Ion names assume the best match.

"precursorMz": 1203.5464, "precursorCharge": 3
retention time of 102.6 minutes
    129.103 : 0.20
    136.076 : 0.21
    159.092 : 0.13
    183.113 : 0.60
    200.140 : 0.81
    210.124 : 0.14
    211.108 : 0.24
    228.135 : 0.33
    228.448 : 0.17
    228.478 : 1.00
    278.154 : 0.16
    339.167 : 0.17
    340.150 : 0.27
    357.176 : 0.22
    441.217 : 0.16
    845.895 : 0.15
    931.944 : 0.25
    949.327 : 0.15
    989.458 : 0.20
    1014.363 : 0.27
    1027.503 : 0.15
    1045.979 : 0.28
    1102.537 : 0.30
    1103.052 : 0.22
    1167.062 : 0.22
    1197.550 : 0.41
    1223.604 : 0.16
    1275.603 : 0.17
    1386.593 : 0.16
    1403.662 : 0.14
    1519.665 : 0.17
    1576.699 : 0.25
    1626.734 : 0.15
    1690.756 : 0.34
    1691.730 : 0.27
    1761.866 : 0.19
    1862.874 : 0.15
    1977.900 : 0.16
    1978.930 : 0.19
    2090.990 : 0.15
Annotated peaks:
y2+: 278.154
y3+: 441.217
y8+: 1027.503
y11+: 1403.662
y14++: 845.895
y16+: 1862.874
y16++: 931.944
y17+: 1977.900
y17++: 989.458
y18+: 2090.990
y19++: 1102.537
y20++: 1167.062
y21++: 1223.604
b2+: 211.108
b3+: 340.150
y1-H2O+: 129.103
y27-H2O++: 1576.699
y28-NH3++: 1626.734
y29-H2O++: 1690.756
b27-NH3++: 1519.665
a2+: 183.113
p-H2O+++: 1197.550
imm. Y: 136.076
Peptide call: [Gln->pyro-Glu]-QVEVDCQQCM[Oxidation]LEILDTAGTEQFTAMRDLYMK
Match confidence: 90%
Explained intensity: 52%
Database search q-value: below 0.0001
Stretches of unproven order: Q1-V2, V4-M10, T16-A17, G18-E20, Q21-T23, A24-L28, M30-K31

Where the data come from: Sample: Homo sapiens. Pull-down of endogenously NeonGreen-tagged DNA polymerase theta (Polθ) from nuclear extracts of HEK-293T knock-in cells to identify its binding partners, compared with the same beads incubated in extracts of untagged parental HEK cells. The study addresses how Polθ repairs DNA double-strand breaks in mitosis and interacts with homologous recombination proteins; three independent experiments were analysed. Experimental condition: strain: HEK-293T; material: nuclear extract; extract: mNeonGreen-Trap immunoprecipitation. Peptides were generated by digestion with trypsin. Fragmentation was carried out by HCD, with Orbitrap Exploris 480 as the instrument.